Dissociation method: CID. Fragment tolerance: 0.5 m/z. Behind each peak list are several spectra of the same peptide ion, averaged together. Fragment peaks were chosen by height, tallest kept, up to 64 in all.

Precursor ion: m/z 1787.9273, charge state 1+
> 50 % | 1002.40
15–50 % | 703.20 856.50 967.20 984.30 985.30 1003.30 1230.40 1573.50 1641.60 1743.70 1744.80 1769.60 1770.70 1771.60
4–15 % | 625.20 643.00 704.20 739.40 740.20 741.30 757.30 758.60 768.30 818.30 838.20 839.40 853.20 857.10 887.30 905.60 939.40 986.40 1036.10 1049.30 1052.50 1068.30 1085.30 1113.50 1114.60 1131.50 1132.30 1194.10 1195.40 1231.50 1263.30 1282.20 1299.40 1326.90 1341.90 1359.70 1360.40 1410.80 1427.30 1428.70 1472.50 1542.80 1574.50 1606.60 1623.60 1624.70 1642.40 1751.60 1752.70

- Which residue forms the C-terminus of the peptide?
  That is lysine (K).

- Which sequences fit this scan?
  TITLEVEPSDTIENVK [99%]

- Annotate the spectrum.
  [(703.20, "y6+"), (1002.40, "y9+"), (1131.50, "y10+"), (1230.40, "y11+"), (1359.70, "y12+"), (1472.50, "y13+"), (1573.50, "y14+"), (1641.60, "b15+"), (984.30, "y9-H2O+"), (985.30, "y9-NH3+"), (1113.50, "y10-H2O+"), (1623.60, "b15-H2O+"), (1769.60, "prec-H2O+"), (704.20, "y6+ iso1"), (986.40, "y9-NH3+ iso1"), (1003.30, "y9+ iso1"), (1114.60, "y10-H2O+ iso1"), (1132.30, "y10+ iso1"), (1231.50, "y11+ iso1"), (1574.50, "y14+ iso1"), (1624.70, "b15-H2O+ iso1"), (1642.40, "b15+ iso1")]

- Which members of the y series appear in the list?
  y6, y9, y10, y11, y12, y13 and y14.